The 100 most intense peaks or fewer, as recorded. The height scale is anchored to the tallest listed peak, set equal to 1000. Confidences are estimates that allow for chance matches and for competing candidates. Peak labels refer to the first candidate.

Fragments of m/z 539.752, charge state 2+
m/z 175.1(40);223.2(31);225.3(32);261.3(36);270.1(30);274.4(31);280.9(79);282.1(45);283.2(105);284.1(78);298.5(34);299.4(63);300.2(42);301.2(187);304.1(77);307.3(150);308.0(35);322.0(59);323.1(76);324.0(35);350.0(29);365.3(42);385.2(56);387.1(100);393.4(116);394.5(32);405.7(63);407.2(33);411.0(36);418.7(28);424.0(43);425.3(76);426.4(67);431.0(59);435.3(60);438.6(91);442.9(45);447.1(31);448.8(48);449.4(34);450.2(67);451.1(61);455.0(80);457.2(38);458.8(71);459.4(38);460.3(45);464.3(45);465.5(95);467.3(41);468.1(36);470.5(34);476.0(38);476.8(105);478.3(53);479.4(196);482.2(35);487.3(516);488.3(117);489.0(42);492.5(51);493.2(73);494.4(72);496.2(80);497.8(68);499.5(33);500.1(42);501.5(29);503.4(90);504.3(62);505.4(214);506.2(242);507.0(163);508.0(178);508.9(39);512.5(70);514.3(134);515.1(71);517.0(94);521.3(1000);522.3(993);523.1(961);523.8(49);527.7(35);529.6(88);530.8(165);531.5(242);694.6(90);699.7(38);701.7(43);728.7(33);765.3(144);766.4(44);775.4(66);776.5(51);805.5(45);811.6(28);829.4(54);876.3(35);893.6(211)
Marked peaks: 499.5: b5 | 530.8: prec-H2O^2 | 694.6: y5 | 765.3: y6 | 766.4: y6 13C | 775.4: b7 | 893.6: y7
Call: GKQANM[Oxidation]EER
Probability: 0.90
Could also be: none close
Molecular formula: C41H71N15O17S
Theoretical neutral mass: 1077.4873 Da
Explained intensity: 7%
Bond coverage: 5 of 8
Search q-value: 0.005
Source protein: Gelsolin (Gsn, P13020)
Residues: 345-353
Species: Mus musculus
Measured neutral mass: 1077.489 Da
Order not fixed by the main ion series: G1-K2, M6-E7, E8-R9

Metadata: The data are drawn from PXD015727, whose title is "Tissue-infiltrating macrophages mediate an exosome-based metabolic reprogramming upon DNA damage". The specimen is from Mus musculus. Experimental condition: run type: fraction series; material: bone marrow-derived macrophage conditioned medium; medium: serum-free medium; time: 24 hours culture; extract: SDS-PAGE gel slices, in-gel trypsin digest. Protein cleavage by trypsin. Spectra were acquired on LTQ Orbitrap. Fragment tolerance: 0.5 m/z.